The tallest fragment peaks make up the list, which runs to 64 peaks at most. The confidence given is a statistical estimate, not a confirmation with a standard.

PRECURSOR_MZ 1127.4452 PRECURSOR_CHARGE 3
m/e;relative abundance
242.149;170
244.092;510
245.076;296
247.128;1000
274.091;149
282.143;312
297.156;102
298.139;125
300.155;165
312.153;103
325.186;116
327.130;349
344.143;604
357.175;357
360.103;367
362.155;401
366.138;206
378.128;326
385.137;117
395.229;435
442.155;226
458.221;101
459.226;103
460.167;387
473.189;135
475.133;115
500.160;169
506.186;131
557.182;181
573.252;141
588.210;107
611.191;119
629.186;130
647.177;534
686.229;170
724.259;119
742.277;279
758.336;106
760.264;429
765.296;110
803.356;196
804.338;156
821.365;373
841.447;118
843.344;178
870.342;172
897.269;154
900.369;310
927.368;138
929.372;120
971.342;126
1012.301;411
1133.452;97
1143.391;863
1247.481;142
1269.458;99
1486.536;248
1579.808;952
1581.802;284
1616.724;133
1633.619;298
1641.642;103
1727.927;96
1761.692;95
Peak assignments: 247.13 y(2), 362.16 y(3), 971.34 y(8), 1143.39 y(10), 1486.54 y(13), 1633.62 y(14), 357.18 b(3), 458.22 b(4), 573.25 b(5), 821.37 b(7), 344.14 y(3)-H2O, 803.36 b(7)-H2O, 804.34 b(7)-NH3, 327.13 int(GPGD), 360.10 int(DDE), 378.13 int(FDD), 385.14 int(PGDD), 460.17 int(NETD), 473.19 int(DDEI), 475.13 int(DDDE), 500.16 int(PGDDD), 506.19 int(QFDD)
First choice: INETDTFGPGDDDEIQFDDIGDDDEDIDDI with a sodium ion in place of a proton (+21.982 Da); the site is not settled
Est. probability: 40%
Observed mass: 3379.314 Da

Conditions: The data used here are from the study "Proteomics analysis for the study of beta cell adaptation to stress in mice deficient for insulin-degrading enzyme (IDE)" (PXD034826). The sample was prepared from Mus musculus. Digestion of the proteins employed trypsin. The mass spectrometer was timsTOF. Charge deconvolution was applied to those fragments whose charge was readable.